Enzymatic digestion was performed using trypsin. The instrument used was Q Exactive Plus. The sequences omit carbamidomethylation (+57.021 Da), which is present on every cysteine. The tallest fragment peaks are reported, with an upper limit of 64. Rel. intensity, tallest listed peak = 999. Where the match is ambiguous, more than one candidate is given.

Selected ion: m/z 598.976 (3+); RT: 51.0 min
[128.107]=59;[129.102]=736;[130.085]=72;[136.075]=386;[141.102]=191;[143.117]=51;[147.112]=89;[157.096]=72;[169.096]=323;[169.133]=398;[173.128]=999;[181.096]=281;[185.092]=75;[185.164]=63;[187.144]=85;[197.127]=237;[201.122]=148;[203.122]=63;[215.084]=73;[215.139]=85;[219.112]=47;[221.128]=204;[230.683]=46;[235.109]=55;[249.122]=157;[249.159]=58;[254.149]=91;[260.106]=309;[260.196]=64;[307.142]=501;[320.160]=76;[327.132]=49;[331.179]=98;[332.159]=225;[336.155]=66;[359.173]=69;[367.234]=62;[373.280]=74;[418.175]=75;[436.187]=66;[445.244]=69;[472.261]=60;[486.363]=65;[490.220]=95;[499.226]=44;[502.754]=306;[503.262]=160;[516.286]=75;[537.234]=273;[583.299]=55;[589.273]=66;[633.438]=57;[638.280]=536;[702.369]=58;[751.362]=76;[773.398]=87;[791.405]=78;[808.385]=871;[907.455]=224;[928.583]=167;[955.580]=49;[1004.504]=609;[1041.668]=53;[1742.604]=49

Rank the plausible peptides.
AGMVLTFAPVGLTTECK 99%

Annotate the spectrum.
  129.102 y1-H2O
  130.085 y1-NH3
  147.112 y1
  254.149 int(PVG)
  260.106 b3
  307.142 y2
  320.160 int(TFA)
  331.179 a4
  359.173 b4
  367.234 int(PVGL)
  418.175 y3-H2O
  436.187 y3
  445.244 int(MVLT)
  472.261 b5
  502.754 y9++
  537.234 y4
  638.280 y5
  702.369 b7-H2O
  751.362 y6
  773.398 b8-H2O
  791.405 b8
  808.385 y7
  907.455 y8
  1004.504 y9

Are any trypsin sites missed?
No, none.